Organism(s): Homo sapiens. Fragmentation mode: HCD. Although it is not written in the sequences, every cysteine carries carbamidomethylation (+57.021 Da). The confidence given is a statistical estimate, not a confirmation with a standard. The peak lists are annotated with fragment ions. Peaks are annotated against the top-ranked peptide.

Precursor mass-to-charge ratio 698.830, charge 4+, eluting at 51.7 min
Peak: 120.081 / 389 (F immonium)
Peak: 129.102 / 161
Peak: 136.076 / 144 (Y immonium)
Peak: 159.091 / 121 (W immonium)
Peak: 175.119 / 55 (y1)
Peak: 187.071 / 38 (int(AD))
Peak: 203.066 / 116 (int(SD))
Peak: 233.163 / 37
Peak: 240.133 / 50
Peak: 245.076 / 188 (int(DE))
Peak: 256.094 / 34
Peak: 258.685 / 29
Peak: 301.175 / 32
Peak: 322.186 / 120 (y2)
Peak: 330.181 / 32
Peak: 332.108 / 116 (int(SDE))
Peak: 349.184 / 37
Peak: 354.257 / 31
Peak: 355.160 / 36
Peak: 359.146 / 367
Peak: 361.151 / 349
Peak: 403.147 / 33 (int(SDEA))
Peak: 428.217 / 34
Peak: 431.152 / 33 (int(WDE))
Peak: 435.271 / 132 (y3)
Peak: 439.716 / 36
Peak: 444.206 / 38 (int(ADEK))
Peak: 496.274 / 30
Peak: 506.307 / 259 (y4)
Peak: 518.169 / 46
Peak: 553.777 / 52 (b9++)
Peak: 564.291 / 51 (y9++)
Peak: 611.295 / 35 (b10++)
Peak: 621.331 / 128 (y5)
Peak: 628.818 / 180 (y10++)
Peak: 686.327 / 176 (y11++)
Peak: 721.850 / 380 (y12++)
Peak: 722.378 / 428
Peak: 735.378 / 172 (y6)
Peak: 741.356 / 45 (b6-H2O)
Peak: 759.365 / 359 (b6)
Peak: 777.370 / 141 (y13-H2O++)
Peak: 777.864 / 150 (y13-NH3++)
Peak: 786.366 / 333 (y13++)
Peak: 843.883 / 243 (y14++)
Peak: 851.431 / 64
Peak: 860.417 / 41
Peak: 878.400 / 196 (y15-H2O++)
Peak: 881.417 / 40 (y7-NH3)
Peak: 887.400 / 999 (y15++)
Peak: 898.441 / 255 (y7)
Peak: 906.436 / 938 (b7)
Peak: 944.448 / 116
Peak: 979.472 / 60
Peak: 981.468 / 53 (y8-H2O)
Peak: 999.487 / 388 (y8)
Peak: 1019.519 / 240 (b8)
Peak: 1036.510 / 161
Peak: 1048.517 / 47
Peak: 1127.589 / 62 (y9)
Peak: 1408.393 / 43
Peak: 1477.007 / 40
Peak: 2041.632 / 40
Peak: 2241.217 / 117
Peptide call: KSIWDEFISDEADEKTYNDALFR (confident, 99%)
PTMs: none
Matched intensity: 75%
Protein's organism: Homo sapiens
Precursor neutral mass: 2791.291 Da